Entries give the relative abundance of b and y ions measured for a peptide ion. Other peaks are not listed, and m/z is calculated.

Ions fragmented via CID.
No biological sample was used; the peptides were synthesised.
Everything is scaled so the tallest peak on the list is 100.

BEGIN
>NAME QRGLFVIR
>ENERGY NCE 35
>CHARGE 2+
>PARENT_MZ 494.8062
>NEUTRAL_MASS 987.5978
MZ,Intensity [%],annotation
175.119,95,y1+
228.140,3,b4++
267.674,9,y4++
285.167,26,b2+
288.203,25,y2+
301.674,6,b5++
324.216,5,y5++
342.188,8,b3+
351.208,8,b6++
352.726,4,y6++
387.271,29,y3+
407.750,5,b7++
430.777,23,y7++
455.272,24,b4+
534.340,45,y4+
602.341,27,b5+
647.424,15,y5+
701.409,76,b6+
704.445,99,y6+
814.493,100,b7+
860.547,2,y7+
END

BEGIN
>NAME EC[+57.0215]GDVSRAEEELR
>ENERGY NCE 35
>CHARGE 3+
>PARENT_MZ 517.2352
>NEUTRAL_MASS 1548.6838
MZ,Intensity [%],annotation
175.119,2,y1+
273.648,2,y4++
288.203,7,y2+
290.081,2,b2+
338.169,1,y5++
373.688,3,y6++
417.246,6,y3+
451.738,19,y7++
495.254,98,y8++
544.788,58,y9++
546.288,25,y4+
602.302,18,y10++
630.813,100,y11++
631.751,7,b11++
675.331,8,y5+
746.368,7,y6+
END

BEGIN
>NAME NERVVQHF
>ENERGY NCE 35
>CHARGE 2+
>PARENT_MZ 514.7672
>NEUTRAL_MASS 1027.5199
MZ,Intensity [%],annotation
166.086,2,y1+
303.145,27,y2+
363.698,3,b6++
393.224,7,y6++
400.194,6,b3+
431.204,5,y3+
432.228,100,b7++
457.746,4,y7++
499.262,6,b4+
530.272,2,y4+
598.331,19,b5+
629.341,3,y5+
726.389,81,b6+
785.442,2,y6+
863.448,6,b7+
END